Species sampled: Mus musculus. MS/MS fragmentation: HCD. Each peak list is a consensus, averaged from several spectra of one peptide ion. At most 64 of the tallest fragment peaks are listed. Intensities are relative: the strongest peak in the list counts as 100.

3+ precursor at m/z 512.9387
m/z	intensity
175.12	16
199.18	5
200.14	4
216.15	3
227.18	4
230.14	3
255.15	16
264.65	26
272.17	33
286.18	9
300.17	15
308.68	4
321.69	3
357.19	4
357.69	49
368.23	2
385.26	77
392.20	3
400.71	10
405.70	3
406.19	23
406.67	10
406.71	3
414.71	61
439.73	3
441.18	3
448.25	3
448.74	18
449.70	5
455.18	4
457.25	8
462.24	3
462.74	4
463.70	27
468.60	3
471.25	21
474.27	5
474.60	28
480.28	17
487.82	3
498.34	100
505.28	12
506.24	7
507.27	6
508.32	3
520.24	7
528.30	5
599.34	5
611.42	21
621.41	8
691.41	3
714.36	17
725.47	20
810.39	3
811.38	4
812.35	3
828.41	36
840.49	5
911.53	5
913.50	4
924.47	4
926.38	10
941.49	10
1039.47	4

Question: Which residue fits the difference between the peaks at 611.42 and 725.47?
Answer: The two peaks differ by 114.05; this matches asparagine (N), residue mass 114.04.

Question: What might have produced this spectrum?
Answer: (itraq4)-RSAS(ph)ADNLILPR
Posterior probability: 0.95
Also possible: -

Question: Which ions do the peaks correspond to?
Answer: 175.12 y1; 199.18 internal LI-CO; 227.18 internal LI; 230.14 b3++; 255.15 y2-NH3; 264.65 b4-H3PO4++; 272.17 y2; 300.17 b5-H3PO4++; 357.69 b6-H3PO4++; 368.23 y3-NH3; 385.26 y3; 414.71 b7-H3PO4++; 455.18 b7-NH3++; 463.70 b7++; 471.25 b8-H3PO4++; 480.28 parent-H3PO4+++; 498.34 y4; 507.27 parent-NH3+++; 520.24 b8++; 528.30 b4-H3PO4; 599.34 b5-H3PO4; 611.42 y5; 714.36 b6-H3PO4; 725.47 y6; 812.35 b6; 828.41 b7-H3PO4; 840.49 y7; 911.53 y8; 926.38 b7; 941.49 b8-H3PO4; 1039.47 b8

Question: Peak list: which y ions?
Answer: y1, y2, y3, y4, y5, y6, y7 and y8.

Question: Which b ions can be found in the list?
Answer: b3, b6, b7 and b8.